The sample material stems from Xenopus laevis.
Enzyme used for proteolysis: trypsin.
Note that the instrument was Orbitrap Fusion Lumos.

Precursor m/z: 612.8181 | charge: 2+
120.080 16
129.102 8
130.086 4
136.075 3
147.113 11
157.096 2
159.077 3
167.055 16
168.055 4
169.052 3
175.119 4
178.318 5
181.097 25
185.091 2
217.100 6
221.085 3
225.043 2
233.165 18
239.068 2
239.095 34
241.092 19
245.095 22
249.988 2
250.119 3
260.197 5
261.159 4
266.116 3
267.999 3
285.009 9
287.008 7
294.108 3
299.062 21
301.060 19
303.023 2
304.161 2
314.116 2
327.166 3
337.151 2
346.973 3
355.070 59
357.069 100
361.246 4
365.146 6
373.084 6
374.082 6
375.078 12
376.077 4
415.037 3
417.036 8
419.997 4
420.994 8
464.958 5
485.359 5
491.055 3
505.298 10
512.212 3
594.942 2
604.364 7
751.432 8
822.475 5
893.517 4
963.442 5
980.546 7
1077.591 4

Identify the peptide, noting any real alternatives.
#1 M(ox)PSAAFVGSTLK (99%)

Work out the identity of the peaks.
120.080 (F immonium); 129.102 (y1-H2O); 130.086 (y1-NH3); 147.113 (y1); 181.097 (b2-CH4SO); 217.100 (a2); 245.095 (b2); 260.197 (y2); 314.116 (b3-H2O); 361.246 (y3); 505.298 (y5); 604.364 (y6); 751.432 (y7); 822.475 (y8); 893.517 (y9); 980.546 (y10); 1077.591 (y11)

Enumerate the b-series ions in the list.
b2.

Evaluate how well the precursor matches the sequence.
Computed m/z 612.8183, giving -0.3 ppm error.